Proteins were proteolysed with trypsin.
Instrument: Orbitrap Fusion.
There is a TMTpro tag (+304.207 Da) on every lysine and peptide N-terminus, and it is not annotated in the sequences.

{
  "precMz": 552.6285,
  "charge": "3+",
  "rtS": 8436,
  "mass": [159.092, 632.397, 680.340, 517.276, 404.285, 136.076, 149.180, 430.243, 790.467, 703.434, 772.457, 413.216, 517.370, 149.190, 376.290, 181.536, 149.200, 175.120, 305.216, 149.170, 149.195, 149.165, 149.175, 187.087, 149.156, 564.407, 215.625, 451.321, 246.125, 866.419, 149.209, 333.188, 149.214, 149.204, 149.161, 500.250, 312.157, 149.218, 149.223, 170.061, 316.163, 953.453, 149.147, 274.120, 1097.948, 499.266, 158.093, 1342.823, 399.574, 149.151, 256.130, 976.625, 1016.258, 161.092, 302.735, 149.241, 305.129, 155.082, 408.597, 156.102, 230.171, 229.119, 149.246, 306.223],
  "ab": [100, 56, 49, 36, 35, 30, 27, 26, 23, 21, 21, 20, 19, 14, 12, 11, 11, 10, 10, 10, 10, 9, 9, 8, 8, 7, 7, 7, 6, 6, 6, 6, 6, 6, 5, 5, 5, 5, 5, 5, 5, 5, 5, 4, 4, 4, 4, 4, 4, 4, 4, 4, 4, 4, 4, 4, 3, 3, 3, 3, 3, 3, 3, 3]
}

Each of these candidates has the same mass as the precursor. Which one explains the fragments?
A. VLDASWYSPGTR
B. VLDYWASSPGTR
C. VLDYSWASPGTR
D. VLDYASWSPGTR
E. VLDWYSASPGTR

Choose A, VLDASWYSPGTR.

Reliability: near certain, 99%
Matched peaks: 136.076 imm(Y), 155.082 int PG, 158.093 y1-NH3, 159.092 imm(W), 175.120 y1, 215.625 y4^2, 229.119 int LD, 246.125 int SW-CO, 256.130 int PGT, 274.120 int SW, 305.216 intact tag, 316.163 y3-NH3, 333.188 y3, 376.290 a1, 404.285 b1, 413.216 y4-NH3, 430.243 y4, 499.266 y5-H2O, 500.250 y5-NH3, 517.276 y5, 517.370 b2, 632.397 b3, 680.340 y6, 703.434 b4, 772.457 b5-H2O, 790.467 b5, 866.419 y7, 953.453 y8